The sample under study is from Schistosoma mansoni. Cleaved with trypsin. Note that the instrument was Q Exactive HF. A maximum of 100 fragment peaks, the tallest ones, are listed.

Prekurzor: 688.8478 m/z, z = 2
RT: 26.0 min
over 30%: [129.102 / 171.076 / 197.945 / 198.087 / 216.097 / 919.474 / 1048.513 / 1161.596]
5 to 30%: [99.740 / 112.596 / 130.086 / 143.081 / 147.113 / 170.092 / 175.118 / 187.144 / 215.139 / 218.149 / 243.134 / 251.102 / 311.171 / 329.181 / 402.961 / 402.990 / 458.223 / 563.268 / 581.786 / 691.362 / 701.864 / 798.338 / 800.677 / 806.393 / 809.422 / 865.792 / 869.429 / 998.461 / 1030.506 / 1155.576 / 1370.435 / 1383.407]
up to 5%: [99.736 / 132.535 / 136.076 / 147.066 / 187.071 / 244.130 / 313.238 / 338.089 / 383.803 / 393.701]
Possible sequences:
1. (cam)-GTIELDKSEEAK [0.65]
Neutral mass: 1375.681 Da
Labelled peaks: 129.102 -> y(1)-H2O, 130.086 -> y(1)-NH3, 147.113 -> y(1), 187.144 -> internal TI-CO, 198.087 -> b(2)-H2O, 215.139 -> internal TI, 216.097 -> b(2), 218.149 -> y(2), 243.134 -> internal IE, 244.130 -> internal DK, 311.171 -> b(3)-H2O, 329.181 -> b(3), 458.223 -> b(4), 563.268 -> y(5), 691.362 -> y(6), 806.393 -> y(7), 919.474 -> y(8), 1030.506 -> b(9), 1048.513 -> y(9), 1161.596 -> y(10)